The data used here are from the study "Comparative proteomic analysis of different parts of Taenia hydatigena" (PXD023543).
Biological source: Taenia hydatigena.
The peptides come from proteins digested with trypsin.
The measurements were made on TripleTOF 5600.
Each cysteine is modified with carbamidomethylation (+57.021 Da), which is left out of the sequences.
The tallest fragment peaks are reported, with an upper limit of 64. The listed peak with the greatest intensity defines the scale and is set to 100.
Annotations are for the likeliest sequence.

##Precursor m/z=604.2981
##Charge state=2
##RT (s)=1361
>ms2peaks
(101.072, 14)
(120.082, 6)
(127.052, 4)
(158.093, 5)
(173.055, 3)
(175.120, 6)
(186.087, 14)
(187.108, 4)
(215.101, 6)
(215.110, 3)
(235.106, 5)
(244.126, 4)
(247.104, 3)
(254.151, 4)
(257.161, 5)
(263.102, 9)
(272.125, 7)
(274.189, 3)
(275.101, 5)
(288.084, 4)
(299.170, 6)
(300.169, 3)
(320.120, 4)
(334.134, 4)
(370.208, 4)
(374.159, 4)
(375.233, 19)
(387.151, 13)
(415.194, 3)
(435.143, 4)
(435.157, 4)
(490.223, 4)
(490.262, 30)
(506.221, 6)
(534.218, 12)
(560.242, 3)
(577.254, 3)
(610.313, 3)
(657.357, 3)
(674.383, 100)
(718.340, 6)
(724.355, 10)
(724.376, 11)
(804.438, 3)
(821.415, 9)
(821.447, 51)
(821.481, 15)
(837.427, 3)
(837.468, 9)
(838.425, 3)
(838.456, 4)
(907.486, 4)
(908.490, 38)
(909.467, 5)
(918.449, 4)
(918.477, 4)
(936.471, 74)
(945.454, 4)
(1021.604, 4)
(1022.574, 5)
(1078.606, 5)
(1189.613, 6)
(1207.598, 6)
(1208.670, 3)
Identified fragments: y6 (674.38); y8 (936.47); y7 (821.45); y4 (490.26); y3 (375.23); b4 (387.15); b5 (534.22); internal DF (263.10); b3 (272.13); p (1207.60); b7 (718.34); internal DV (215.10); a5 (506.22); y1 (175.12); F immonium (120.08); y1-17 (158.09); y2-17 (257.16); internal DF-28 (235.11); internal DV-28 (187.11); y8-18 (918.48); a3 (244.13); y6-17 (657.36); y7-17 (804.44); b2 (173.06); y2 (274.19)
Best hit: GDVDFAIDTVR
Assignment confidence: secure
Mods: none | Chemical formula: C52H82N14O19 | Explained intensity: 62% | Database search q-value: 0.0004 | Order not fixed by the main ion series: G1-D2, A6-I7